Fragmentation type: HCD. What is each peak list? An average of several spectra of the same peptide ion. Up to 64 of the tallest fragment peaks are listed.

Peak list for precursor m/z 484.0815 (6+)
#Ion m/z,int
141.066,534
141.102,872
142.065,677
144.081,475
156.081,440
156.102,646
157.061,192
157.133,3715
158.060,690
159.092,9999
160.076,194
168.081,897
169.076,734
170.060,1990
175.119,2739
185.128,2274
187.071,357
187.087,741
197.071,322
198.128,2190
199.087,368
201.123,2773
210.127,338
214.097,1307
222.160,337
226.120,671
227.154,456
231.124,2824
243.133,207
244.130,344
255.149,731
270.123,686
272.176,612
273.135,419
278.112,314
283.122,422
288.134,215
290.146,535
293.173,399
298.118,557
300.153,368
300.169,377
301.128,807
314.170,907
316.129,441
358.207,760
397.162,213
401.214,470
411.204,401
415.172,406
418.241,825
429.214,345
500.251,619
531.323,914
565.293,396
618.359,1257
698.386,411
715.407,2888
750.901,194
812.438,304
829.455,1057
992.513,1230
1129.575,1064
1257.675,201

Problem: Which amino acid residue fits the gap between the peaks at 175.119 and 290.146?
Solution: The peaks are 115.027 apart, matching aspartate (D) with residue mass 115.027.

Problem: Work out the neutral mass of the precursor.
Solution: Mass (neutral) 2898.445 Da, computed as (m/z − 1.00728) × 6.

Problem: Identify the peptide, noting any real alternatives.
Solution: ALEWLADIWWDDKKHYNPSLKDR
Confidence: confident

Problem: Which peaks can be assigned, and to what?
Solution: 175.119 y1, 290.146 y2, 418.241 y3, 531.323 y4, 618.359 y5, 715.407 y6, 358.207 y6++, 829.455 y7, 992.513 y8, 1129.575 y9, 565.293 y9++, 1257.675 y10, 750.901 y12++, 185.128 b2, 314.170 b3, 500.251 b4, 401.214 y3-NH3, 698.386 y6-NH3, 812.438 y7-NH3, 157.133 a2, 187.071 AD internal, 201.123 SL internal, 243.133 LE internal, 244.130 DK internal, 272.176 WL-CO internal, 273.135 HY-CO internal, 278.112 YN internal, 288.134 EW-CO internal, 298.118 EW-H2O internal, 300.153 LAD internal, 300.169 WL internal, 301.128 HY internal, 316.129 EW internal, 411.204 LEW-H2O internal, 415.172 HYN internal, 429.214 LEW internal, 159.092 imm. W